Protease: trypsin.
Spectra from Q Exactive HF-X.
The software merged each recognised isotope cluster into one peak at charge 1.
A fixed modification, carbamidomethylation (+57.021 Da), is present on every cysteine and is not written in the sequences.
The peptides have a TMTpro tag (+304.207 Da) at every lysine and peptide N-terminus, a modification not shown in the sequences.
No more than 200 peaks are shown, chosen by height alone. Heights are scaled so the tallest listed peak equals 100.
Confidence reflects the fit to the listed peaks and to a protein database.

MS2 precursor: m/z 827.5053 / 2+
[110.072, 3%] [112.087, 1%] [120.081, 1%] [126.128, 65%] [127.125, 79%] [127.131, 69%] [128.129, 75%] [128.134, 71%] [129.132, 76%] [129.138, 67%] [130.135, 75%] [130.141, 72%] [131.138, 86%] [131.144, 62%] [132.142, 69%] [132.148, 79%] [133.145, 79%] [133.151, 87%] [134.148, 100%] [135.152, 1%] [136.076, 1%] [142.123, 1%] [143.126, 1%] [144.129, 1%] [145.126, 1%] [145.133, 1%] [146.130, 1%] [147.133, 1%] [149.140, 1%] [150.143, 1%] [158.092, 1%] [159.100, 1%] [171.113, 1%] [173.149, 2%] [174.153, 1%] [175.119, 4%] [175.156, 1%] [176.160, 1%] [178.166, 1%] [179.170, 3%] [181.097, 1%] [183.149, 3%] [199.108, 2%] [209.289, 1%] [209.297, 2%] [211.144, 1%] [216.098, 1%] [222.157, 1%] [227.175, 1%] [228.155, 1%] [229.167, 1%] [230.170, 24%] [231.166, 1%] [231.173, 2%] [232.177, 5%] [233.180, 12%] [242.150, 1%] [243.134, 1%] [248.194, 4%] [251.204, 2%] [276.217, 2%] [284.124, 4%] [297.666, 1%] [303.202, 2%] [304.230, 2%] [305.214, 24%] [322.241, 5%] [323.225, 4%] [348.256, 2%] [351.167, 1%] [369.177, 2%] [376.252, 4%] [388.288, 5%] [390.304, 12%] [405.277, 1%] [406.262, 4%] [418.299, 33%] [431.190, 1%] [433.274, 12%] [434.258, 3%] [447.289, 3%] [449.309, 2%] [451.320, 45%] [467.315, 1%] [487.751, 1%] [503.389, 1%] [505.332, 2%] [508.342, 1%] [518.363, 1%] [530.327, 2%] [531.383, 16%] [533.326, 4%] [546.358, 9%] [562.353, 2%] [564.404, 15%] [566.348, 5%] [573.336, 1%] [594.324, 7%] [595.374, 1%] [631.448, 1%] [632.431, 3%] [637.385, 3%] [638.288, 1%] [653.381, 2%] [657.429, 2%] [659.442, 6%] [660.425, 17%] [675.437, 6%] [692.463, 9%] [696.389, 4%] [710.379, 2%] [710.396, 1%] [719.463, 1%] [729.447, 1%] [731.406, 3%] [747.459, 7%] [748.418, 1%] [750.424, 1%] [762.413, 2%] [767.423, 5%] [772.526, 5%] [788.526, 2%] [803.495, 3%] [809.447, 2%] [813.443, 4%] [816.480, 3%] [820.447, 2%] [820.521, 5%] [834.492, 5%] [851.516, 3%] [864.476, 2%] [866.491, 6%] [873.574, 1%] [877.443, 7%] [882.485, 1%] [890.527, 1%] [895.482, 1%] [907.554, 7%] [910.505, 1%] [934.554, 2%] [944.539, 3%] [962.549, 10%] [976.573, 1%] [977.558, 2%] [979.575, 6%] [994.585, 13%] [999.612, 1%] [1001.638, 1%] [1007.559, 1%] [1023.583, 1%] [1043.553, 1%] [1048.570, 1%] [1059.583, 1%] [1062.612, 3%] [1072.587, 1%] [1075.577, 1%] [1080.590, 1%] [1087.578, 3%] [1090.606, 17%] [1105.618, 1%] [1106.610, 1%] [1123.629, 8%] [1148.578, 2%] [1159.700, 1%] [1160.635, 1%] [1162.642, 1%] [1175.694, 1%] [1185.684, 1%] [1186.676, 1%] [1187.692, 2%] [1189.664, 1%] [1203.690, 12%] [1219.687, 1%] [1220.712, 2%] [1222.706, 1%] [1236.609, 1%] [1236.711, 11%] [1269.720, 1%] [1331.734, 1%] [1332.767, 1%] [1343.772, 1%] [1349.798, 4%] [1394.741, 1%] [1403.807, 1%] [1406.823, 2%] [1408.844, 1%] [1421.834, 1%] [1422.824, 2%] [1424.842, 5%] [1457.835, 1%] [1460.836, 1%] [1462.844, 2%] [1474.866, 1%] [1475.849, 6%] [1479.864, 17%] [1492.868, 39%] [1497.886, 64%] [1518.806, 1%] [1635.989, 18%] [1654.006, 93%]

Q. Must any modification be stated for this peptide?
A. No, none.

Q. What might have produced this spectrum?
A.
#1 LLESSQQLK (99%)

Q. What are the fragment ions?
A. reporter ion 134.148, p 1654.006, reporter ion 133.151, reporter ion 131.138, reporter ion 132.148, reporter ion 127.125, reporter ion 133.145, reporter ion 129.132, reporter ion 130.135, reporter ion 128.129, reporter ion 130.141, reporter ion 128.134, reporter ion 127.131, reporter ion 132.142, reporter ion 129.138, reporter ion 126.128, reporter ion 131.144, y1 451.320, b1 418.299, intact tag 305.214, b7 1090.606, b3 660.425, b2 531.383, y2 564.404, y6 994.585, a1 390.304, b8 1203.690, y8 1236.711, b6 962.549, y3 692.463, y7 1123.629, b4 747.459, y5 907.554, y3-NH3 675.437, b5 834.492, y4 820.521, b5-H2O 816.480, b6-H2O 944.539, y4-NH3 803.495, a7 1062.612, a3 632.431, y6-NH3 977.558, a6 934.554, b8-H2O 1185.684, a4 719.463, a2 503.389, b4-H2O 729.447, a8 1175.694, b7-H2O 1072.587, internal-SSQQ 431.190, y7-H2O 1105.618, y8-NH3 1219.687, reporter ion 135.152, y6-H2O 976.573, y5-NH3 890.527

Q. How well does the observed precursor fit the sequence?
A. Taking 827.5052 as the calculated m/z, the error equals +0.1 ppm.